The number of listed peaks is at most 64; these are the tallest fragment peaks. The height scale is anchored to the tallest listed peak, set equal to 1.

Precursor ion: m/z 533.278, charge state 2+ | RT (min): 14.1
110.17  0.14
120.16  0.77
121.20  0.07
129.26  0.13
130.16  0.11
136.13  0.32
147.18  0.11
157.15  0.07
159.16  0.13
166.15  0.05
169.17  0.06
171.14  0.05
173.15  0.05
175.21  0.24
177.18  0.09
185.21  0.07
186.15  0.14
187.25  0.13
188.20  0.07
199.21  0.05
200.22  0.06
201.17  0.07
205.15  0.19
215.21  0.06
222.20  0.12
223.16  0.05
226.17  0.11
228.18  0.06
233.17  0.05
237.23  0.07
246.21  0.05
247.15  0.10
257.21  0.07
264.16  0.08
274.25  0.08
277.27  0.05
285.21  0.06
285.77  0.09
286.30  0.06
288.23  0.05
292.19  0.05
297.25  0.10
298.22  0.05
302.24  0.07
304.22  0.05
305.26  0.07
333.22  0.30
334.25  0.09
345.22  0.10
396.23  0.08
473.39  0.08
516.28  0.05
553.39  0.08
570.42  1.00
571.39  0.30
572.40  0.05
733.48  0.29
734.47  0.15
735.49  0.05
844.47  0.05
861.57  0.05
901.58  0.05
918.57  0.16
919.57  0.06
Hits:
1. FGQYPQAVR	99%
Modifications: none | Chemical formula: C49H72N14O13 | Monoisotopic mass: 1064.5403 Da | Matched intensity: 51% | Cleavages seen: 8 of 8 | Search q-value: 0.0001 | Protein's organism: Apis mellifera | Neutral mass: 1064.541 Da | Order not fixed by the main ion series: none
Peak identities: {"570.42": "y(5)", "136.13": "immonium Y", "333.22": "b(3)", "571.39": "y(5) iso1", "733.48": "y(6)", "175.21": "y(1)", "205.15": "b(2)", "918.57": "y(8)", "734.47": "y(6) iso1", "345.22": "y(3)", "177.18": "a(2)", "285.77": "y(5)++", "553.39": "y(5)-NH3", "473.39": "y(4)", "274.25": "y(2)", "305.26": "a(3)", "237.23": "y(4)++", "257.21": "y(2)-NH3", "157.15": "y(1)-H2O", "919.57": "y(8) iso1", "861.57": "y(7)", "901.58": "y(8)-NH3", "844.47": "y(7)-NH3"}

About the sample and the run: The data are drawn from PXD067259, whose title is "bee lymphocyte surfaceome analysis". Source species: Apis mellifera. Recorded for this sample: material: hemocytes; extract: cell-surface tryptic shaving peptides. enzyme=trypsin. How were the spectra acquired? On Orbitrap Exploris 240, using HCD. MS2 resolution: low (0.5 m/z tolerance).